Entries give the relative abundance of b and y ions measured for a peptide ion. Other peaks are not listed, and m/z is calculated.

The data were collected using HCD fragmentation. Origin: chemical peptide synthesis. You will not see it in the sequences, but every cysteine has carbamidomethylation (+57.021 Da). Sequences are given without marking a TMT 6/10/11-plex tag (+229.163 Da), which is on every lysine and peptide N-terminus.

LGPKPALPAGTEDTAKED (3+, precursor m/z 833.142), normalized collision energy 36
343.254 40 b_1
400.276 19 b_2
427.797 43 b_4^2
476.323 7 b_5^2
511.842 100 b_6^2
568.384 66 b_7^2
616.910 3 b_8^2
620.345 14 y_3
652.429 10 b_9^2
680.939 4 b_10^2
681.833 3 y_11^2
691.382 10 y_4
731.463 2 b_11^2
792.430 19 y_5
795.985 1 b_12^2
853.498 3 b_13^2
904.022 1 b_14^2
907.457 9 y_6
951.639 3 b_5
1022.676 8 b_6
1036.500 5 y_7
1049.575 1 y_16^2
1078.086 2 y_17^2
1135.760 8 b_7
1137.547 3 y_8
1194.569 8 y_9
1265.606 4 y_10
1362.659 8 y_11

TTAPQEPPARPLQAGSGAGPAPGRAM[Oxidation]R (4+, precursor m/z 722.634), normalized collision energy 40
175.119 25 y_1
331.218 20 b_1
432.266 30 b_2
436.232 3 y_8^2
464.743 2 y_9^2
503.303 100 b_3
600.355 3 b_4
639.854 10 b_10^2
677.694 13 y_21^3
703.367 3 y_6
728.414 30 b_5
744.922 3 b_12^2
774.404 41 y_7
795.745 2 y_24^3
805.415 5 y_17^2
808.952 8 b_13^2
819.424 2 y_25^3
832.449 10 b_24^3
844.470 5 b_14^2
857.457 80 b_6
871.457 2 y_8
872.981 7 b_15^2
905.140 7 b_26^3
916.497 5 b_16^2
918.984 2 y_19^2
928.478 7 y_9
945.008 15 b_17^2
954.509 8 b_7
967.510 10 y_20^2
980.526 10 b_18^2
999.515 2 y_10
1009.037 20 b_19^2
1093.082 3 b_21^2
1122.599 2 b_9
1141.608 2 b_22^2
1144.588 2 y_23^2
1170.119 2 b_23^2
1193.114 2 y_24^2
1248.169 3 b_24^2

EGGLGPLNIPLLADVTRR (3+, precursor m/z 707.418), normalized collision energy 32
175.119 27 y_1
266.172 100 y_4^2
323.685 4 y_5^2
331.220 2 y_2
359.213 13 b_1
415.746 7 y_7^2
416.234 4 b_2
432.268 2 y_3
473.256 5 b_3
520.814 68 y_9^2
531.336 5 y_4
577.356 9 y_10^2
586.340 21 b_4
634.378 5 y_11^2
643.361 58 b_5
646.363 6 y_5
690.920 3 y_12^2
717.400 11 y_6
739.446 5 y_13^2
767.957 10 y_14^2
824.499 3 y_15^2
830.484 5 y_7
853.010 3 y_16^2
853.498 23 b_7
881.520 13 y_17^2
943.568 3 y_8
967.541 46 b_8
973.567 16 b_17^2
1040.621 35 y_9
1080.625 21 b_9
1589.910 6 b_14

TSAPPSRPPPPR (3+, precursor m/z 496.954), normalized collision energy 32
175.119 13 y_1
233.642 1 y_4^2
272.172 2 y_2
282.169 16 y_5^2
331.218 4 b_1
369.224 6 y_3
418.250 6 b_2
463.766 100 b_7^2
466.277 11 y_4
489.287 52 b_3
500.788 8 y_9^2
512.293 3 b_8^2
536.307 2 y_10^2
560.819 3 b_9^2
563.330 77 y_5
579.823 11 y_11^2
586.340 3 b_4
609.346 3 b_10^2
657.872 13 b_11^2
770.425 5 b_6

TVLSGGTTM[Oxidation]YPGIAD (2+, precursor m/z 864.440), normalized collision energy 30
205.082 5 y_2
331.218 3 b_1
430.286 10 b_2
472.240 100 y_5
543.370 18 b_3
630.402 12 b_4
635.304 12 y_6
687.424 6 b_5
744.445 9 b_6
845.493 22 b_7
946.541 28 b_8
1093.576 69 b_9
1256.639 79 b_10
1410.714 4 b_12

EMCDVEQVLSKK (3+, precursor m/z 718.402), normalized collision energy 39
359.213 61 b_1
367.270 5 y_2^2
376.276 47 y_1
410.786 21 y_3^2
467.328 29 y_4^2
490.253 24 b_2
516.863 14 y_5^2
580.892 20 y_6^2
645.413 15 y_7^2
650.284 12 b_3
694.948 39 y_8^2
733.534 14 y_2
752.461 7 y_9^2
765.311 100 b_4
820.566 45 y_3
832.476 9 y_10^2
864.379 27 b_5
889.465 6 b_11^2
897.997 15 y_11^2
933.650 35 y_4
993.422 32 b_6
1032.718 12 y_5
1121.480 20 b_7
1160.777 5 y_6
1220.549 12 b_8
1289.819 5 y_7
1333.633 4 b_9
1503.915 2 y_9

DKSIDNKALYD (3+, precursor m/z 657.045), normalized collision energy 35
297.108 13 y_2
345.197 19 b_1
351.731 8 b_2^2
395.247 15 b_3^2
451.789 15 b_4^2
509.303 100 b_5^2
566.324 8 b_6^2
744.953 10 b_7^2
780.472 8 b_8^2
812.969 13 y_10^2
837.014 7 b_9^2
838.487 6 y_5
902.571 1 b_4
952.530 20 y_6
1017.598 5 b_5
1067.557 7 y_7
1131.641 1 b_6
1180.641 1 y_8
1267.673 2 y_9

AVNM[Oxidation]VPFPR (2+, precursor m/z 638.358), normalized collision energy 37
175.119 44 y_1
272.172 48 y_2
301.207 100 b_1
400.276 65 b_2
419.240 11 y_3
514.319 67 b_3
516.293 89 y_4
615.361 50 y_5
661.354 65 b_4
760.422 50 b_5
876.440 7 y_7
975.508 11 y_8
1004.544 19 b_7